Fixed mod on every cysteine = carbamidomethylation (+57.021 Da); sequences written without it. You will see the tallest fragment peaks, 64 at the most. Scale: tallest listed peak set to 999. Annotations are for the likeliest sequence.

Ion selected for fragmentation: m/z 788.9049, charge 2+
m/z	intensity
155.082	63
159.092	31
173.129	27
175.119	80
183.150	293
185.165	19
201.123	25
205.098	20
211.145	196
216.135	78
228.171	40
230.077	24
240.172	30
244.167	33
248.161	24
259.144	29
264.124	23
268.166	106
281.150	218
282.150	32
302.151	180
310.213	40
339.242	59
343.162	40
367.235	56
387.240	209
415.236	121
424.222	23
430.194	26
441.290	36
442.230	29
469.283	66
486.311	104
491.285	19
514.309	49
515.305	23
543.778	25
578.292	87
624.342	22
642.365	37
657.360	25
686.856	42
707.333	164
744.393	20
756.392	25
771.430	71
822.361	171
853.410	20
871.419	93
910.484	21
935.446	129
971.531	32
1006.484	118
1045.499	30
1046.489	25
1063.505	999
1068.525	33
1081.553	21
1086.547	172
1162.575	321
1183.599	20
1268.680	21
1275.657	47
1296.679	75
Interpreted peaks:
y(1)+: 175.119
y(6)+: 578.292
y(7)+: 707.333
y(8)+: 822.361
y(9)+: 935.446
y(10)+: 1006.484
y(11)+: 1063.505
y(12)+: 1162.575
y(13)+: 1275.657
y(14)++: 686.856
b(2)+: 205.098
b(3)+: 302.151
b(4)+: 415.236
b(5)+: 514.309
b(7)+: 642.365
y(11)-H2O+: 1045.499
a(4)+: 387.240
a(5)+: 486.311
int GP: 155.082
int PL-CO: 183.150
int PL: 211.145
int GPL: 268.166
int PLV: 310.213
int GPLV: 367.235
Possible identities: {"FGPLVGAIDEGTSSAR": "99%"}
Modified residues: none | Chemical formula: C68H109N19O24 | Calculated mass: 1575.7893 Da | Precursor mass error: +3.8 ppm | Backbone bonds with an ion: 10 of 15 | From protein: Probable glycerol kinase (BmGK, B0M0V1) | Location: 7-22 | Measured neutral mass: 1575.795 Da | Order taken from the database: F1-G2, G11-A15

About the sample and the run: Organism(s): Bombyx mori. Experimental condition: material: whole animal; time: pupa, day 3 post-pupation; stage: pupa. The digesting enzyme was trypsin. Spectra were acquired by HCD fragmentation; the instrument was Orbitrap Exploris 480.